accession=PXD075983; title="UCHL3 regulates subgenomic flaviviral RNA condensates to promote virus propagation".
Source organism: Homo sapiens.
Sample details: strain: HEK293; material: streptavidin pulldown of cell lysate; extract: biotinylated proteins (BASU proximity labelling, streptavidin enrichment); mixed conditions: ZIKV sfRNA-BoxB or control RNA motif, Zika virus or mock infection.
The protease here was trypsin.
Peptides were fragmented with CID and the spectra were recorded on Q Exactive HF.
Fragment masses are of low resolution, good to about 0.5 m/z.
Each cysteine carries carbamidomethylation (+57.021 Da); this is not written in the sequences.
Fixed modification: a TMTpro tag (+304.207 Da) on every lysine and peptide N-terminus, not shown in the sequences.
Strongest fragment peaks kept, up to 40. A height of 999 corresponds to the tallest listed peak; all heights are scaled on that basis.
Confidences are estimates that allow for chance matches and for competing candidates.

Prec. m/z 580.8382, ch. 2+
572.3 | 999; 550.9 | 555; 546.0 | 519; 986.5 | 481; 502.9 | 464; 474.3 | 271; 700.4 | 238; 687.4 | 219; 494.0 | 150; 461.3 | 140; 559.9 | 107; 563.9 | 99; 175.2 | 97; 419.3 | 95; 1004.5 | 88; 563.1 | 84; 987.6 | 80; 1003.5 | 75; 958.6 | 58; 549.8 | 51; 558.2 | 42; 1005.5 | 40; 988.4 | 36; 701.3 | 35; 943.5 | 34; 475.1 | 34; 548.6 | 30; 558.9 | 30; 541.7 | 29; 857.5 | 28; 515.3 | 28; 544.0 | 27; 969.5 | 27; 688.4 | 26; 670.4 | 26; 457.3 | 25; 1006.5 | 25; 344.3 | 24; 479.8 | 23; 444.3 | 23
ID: RPEGIER
Reliability: 95%
Formula: C43[13C]7H86N14[15N]2O15
Error: -1.3 ppm
Matched intensity: 54%
Organism: Homo sapiens
Measured neutral mass: 1159.662 Da
Peaks accounted for:
y1	175.2
y4	474.3
y6	700.4
b1	461.3
b2	558.2
b3	687.4
b5	857.5
b6	986.5
b6++	494.0
y4-NH3	457.3
b3-NH3	670.4
b6-NH3	969.5
a6	958.6
precursor-H2O++	572.3
y4 13C	475.1
b3 13C	688.4
y6 13C	701.3
b6 13C	987.6